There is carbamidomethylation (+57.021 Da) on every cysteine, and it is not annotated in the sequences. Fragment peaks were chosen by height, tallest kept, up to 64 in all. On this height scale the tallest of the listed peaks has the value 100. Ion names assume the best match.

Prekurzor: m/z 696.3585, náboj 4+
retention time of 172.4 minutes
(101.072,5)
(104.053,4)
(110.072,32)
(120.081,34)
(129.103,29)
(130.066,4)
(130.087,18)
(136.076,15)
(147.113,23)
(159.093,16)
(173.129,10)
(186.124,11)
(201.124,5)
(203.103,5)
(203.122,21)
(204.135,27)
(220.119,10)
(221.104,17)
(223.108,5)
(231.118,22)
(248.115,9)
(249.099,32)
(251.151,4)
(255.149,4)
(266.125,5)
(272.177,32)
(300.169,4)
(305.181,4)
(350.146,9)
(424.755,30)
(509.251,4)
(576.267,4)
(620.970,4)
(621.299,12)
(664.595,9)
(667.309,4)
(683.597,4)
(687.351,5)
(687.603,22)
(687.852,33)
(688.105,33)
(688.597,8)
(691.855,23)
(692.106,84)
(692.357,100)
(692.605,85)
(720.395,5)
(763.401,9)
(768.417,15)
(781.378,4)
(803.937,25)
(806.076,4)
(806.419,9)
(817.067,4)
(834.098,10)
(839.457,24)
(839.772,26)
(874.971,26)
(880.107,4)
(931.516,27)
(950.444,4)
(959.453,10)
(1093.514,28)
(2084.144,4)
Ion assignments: 101.072 (a1) | 110.072 (Imm-H) | 120.081 (Imm-F) | 129.103 (y1-18) | 130.087 (y1-17) | 147.113 (y1) | 186.124 (y2-18) | 204.135 (y2) | 248.115 (b2-18) | 249.099 (b2-17) | 266.125 (b2) | 350.146 (b3-17) | 424.755 (y7(2+)) | 667.309 (b11-17(2+)) | 691.855 (p-18(4+)) | 692.106 (p-17(4+)) | 692.357 (p-17(4+) isotope) | 692.605 (p-17(4+) 2nd isotope) | 839.772 (y21(3+)) | 959.453 (b16-17(2+))
Rank 1: QHTEEAIRQQEVEQLDFRDLLGK, uncertain, 60%

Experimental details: Species of origin: Homo sapiens. Sample details: material: cells; extract: HLA class I bound peptides (immunoprecipitation); fraction: SCX fraction 3. For these spectra the fragmentation method was HCD.